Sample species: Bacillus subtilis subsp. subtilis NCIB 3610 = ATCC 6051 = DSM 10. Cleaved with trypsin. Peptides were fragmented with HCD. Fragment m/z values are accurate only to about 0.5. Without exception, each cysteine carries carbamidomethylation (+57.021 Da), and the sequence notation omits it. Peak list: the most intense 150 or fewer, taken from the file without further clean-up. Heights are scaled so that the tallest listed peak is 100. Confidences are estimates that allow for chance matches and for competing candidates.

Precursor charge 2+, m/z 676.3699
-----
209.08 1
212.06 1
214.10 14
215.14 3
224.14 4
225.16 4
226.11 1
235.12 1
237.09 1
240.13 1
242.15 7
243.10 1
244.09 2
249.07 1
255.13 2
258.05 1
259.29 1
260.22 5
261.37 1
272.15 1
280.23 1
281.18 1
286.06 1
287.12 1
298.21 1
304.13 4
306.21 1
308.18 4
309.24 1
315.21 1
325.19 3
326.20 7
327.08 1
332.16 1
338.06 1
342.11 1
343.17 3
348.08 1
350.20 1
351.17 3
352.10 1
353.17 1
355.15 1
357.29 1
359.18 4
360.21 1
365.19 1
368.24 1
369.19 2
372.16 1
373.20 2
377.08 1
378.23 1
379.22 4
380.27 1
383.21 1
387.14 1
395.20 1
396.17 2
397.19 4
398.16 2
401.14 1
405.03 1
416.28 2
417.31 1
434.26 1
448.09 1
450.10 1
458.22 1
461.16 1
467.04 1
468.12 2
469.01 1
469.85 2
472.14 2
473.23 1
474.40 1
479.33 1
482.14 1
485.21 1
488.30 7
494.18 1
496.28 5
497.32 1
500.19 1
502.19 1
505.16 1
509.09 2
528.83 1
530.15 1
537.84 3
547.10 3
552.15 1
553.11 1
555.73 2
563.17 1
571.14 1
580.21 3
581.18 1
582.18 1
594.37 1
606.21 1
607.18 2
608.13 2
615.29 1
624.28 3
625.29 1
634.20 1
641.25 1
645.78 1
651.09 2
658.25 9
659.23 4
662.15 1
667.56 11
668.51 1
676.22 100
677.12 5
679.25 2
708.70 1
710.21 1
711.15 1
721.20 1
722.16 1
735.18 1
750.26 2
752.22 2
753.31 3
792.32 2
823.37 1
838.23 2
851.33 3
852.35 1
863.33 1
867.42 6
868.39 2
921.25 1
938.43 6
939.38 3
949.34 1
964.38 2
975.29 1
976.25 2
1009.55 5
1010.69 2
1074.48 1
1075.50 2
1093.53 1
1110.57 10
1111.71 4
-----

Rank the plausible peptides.
QLTAANEQHVIK
How sure: confident, 99%

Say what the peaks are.
a2	214.10
b2-18	224.14
b2	242.15
y2	260.22
a3	315.21
b3-18	325.19
b3-17	326.20
b3	343.17
y3	359.18
y3 isotope	360.21
b4-18	396.17
b4-17	397.19
b5-17	468.12
b5-17 isotope	469.01
y8^2+	469.85
b5	485.21
y4	496.28
y4 isotope	497.32
y10^2+	555.73
y5	624.28
y5 isotope	625.29
p-18^2+	667.56
y6	753.31
y7	867.42
y7 isotope	868.39
y8	938.43
y8 isotope	939.38
y9	1009.55
y9 isotope	1010.69
b10-18	1074.48
b10-17	1075.50
y10-17	1093.53
y10	1110.57
y10 isotope	1111.71

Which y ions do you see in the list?
y2, y3, y4, y5, y6, y7, y8, y9 and y10.

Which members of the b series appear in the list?
b2, b3 and b5.

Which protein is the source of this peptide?
Plipastatin synthase subunit E (ppsE, O31827), residues 1050 to 1061.

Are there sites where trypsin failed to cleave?
No site was missed.